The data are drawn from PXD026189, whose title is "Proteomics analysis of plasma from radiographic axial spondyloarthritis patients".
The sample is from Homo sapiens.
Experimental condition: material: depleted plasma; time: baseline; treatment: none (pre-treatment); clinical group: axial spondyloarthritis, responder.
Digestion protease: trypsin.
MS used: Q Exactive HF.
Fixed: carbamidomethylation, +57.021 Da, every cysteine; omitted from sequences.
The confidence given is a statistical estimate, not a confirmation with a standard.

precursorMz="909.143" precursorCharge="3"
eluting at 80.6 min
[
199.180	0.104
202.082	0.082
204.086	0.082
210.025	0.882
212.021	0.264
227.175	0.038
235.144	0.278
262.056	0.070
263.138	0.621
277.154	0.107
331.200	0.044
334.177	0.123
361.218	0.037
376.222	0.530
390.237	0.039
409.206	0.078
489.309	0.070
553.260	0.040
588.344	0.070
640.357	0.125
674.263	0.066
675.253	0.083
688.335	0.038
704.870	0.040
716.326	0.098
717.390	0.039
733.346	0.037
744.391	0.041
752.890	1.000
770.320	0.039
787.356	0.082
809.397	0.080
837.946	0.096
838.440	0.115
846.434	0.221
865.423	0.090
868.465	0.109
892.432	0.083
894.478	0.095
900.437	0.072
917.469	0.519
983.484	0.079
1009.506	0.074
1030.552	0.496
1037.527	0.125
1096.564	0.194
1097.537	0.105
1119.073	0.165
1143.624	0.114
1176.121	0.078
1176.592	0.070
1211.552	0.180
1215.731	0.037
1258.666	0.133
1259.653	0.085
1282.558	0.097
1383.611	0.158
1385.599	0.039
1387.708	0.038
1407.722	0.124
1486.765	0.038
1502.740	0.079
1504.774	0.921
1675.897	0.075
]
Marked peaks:
- y5, 640.357
- y7, 868.465
- y8, 983.484
- y9, 1096.564
- y12, 1407.722
- y13, 1504.774
- y13(2+), 752.890
- y15(2+), 837.946
- y16(2+), 894.478
- y19(2+), 1037.527
- y20(2+), 1119.073
- b2, 263.138
- b3, 376.222
- b4, 489.309
- y13-H2O, 1486.765
- y13-NH3(2+), 744.391
- a2, 235.144
- internal LI-CO, 199.180
- internal LI, 227.175
- internal YL, 277.154
- internal IYG, 334.177
- internal YLI, 390.237
- internal PPVD, 409.206
Likeliest peptide: VYLIYGNDLGLPPVDLDLDKEAHR (prob. 99%)
Formula: C124H193N31O38 | Monoisotopic mass: 2724.4123 Da | Intensity explained: 50% | Backbone bonds with an ion: 12 of 23 | Taxon: Homo sapiens | Precursor neutral mass: 2724.407 Da | Order taken from the database: V1-Y2, G6-D8, G10-L11, P13-D15, L18-D19, K20-R24